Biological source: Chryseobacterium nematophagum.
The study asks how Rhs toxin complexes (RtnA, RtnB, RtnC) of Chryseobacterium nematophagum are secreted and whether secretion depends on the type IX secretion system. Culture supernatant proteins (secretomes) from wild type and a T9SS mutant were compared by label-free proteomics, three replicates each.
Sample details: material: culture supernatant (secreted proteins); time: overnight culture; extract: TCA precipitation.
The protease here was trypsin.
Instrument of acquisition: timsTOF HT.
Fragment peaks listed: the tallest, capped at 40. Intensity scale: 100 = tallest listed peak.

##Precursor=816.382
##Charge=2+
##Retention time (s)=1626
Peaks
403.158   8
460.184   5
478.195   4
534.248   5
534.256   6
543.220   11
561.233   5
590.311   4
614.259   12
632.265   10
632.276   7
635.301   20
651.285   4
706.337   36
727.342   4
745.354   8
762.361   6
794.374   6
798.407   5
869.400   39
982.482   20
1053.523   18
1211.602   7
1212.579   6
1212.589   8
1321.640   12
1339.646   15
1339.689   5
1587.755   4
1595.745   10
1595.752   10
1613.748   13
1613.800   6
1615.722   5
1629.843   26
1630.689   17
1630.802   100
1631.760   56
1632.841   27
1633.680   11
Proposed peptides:
1) EYQGTALYATGNTDK	99%
Molecular formula: C70H106N18O27 | Theoretical neutral mass: 1630.7475 Da | Share of listed intensity explained: 46% | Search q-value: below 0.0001 | Source protein: Uncharacterized protein (D1632_11715, A0A3M7L8K2) | Residues: 182-196 | Measured neutral mass: 1630.749 Da | Residues the ladder does not order: E1-Y2, G11-K15
What each peak is: 534.256 [y5] | 635.301 [y6] | 706.337 [y7] | 869.400 [y8] | 982.482 [y9] | 1053.523 [y10] | 1211.602 [y12] | 1339.646 [y13] | 478.195 [b4] | 1321.640 [y13-H2O] | 403.158 [b3-H2O] | 460.184 [b4-H2O] | 561.233 [b5-H2O] | 632.265 [b6-H2O] | 745.354 [b7-H2O] | 1631.760 [p]